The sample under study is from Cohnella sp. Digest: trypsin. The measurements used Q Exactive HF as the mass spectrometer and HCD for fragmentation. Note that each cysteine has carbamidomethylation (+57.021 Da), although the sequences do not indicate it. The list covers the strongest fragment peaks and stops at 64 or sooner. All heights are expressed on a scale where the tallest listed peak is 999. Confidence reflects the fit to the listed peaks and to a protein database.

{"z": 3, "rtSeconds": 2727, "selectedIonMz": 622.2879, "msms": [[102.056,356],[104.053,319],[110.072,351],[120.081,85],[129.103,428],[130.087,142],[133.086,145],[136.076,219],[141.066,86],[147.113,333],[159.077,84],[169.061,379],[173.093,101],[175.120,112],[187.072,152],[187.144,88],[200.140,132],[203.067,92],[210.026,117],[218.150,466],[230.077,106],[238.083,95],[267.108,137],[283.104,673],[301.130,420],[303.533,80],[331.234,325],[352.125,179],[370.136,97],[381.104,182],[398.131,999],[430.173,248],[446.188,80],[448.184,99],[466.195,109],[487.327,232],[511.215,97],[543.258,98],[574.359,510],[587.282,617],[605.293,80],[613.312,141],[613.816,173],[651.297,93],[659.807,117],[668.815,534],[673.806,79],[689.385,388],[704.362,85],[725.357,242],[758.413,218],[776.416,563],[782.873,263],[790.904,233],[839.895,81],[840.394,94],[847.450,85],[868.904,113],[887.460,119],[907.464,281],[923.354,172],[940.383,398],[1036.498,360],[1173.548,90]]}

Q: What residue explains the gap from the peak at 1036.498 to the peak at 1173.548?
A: That is a gap of 137.050, so it matches histidine (H) (residue mass 137.059).

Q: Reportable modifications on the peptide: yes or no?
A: No.

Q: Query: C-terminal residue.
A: Lysine, i.e. K.

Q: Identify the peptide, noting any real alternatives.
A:
1. EGNDLYHEMSDSGVIAK (high, 99%)

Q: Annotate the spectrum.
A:
m/z 147.113: y1
m/z 218.150: y2
m/z 331.234: y3
m/z 487.327: y5
m/z 574.359: y6
m/z 689.385: y7
m/z 776.416: y8
m/z 907.464: y9
m/z 1036.498: y10
m/z 1173.548: y11
m/z 587.282: y11++
m/z 668.815: y12++
m/z 725.357: y13++
m/z 782.873: y14++
m/z 839.895: y15++
m/z 187.072: b2
m/z 129.103: y1-H2O
m/z 130.087: y1-NH3
m/z 200.140: y2-H2O
m/z 758.413: y8-H2O
m/z 659.807: y12-H2O++
m/z 169.061: b2-H2O
m/z 283.104: b3-H2O
m/z 398.131: b4-H2O
m/z 511.215: b5-H2O
m/z 940.383: b8-H2O
m/z 102.056: a1
m/z 159.077: a2
m/z 203.067: internal SD
m/z 230.077: internal ND
m/z 267.108: internal HE
m/z 301.130: internal YH
m/z 430.173: internal YHE
m/z 543.258: internal LYHE
m/z 104.053: imm M
m/z 110.072: imm H
m/z 136.076: imm Y
m/z 840.394: y15++ isotope

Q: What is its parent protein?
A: ATP synthase subunit beta (atpD, A0ABT6TWT1, Cohnella hashimotonis), residues 189 to 205.